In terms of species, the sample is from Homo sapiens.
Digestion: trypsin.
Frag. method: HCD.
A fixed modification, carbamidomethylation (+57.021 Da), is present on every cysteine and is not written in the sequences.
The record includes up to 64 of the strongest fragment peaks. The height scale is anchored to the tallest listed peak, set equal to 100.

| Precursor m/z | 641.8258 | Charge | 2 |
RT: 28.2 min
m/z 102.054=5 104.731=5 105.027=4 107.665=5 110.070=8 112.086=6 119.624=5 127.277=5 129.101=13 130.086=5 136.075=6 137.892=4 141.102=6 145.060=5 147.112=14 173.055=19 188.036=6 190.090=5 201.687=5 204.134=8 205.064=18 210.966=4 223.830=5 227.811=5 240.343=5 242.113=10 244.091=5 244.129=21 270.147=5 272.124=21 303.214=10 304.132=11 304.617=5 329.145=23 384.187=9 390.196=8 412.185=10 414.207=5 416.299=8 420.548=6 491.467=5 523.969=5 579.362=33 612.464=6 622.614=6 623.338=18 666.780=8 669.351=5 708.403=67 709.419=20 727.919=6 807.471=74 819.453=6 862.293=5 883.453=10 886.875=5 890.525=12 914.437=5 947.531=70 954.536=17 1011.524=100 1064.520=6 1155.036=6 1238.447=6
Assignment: DGVGM(ox)VEYLRK
Estimated probability: 99%
Elemental formula: C55H91N15O18S; Theoretical neutral mass: 1281.6387 Da; Precursor error: -1.3 ppm; From protein: Serine/arginine-rich splicing factor 9 (SRSF9, Q13242); Protein positions: 145-155; Species: Homo sapiens; Neutral mass: 1281.637 Da
Labelled peaks: y8 at 1011.52, y6 at 807.47, y8-CH4SO at 947.53, y5 at 708.40, y4 at 579.36, b4 at 329.15, b3 at 272.12, a3 at 244.13, b2 at 173.06, int(GM(ox)) at 205.06, y1 at 147.11, y1-H2O at 129.10, int(VGM(ox)) at 304.13, y2 at 303.21, b5-CH4SO at 412.19, y3 at 416.30, immonium Y at 136.08, immonium R-NH3 at 112.09, y1-NH3 at 130.09, a2 at 145.06, immonium E at 102.05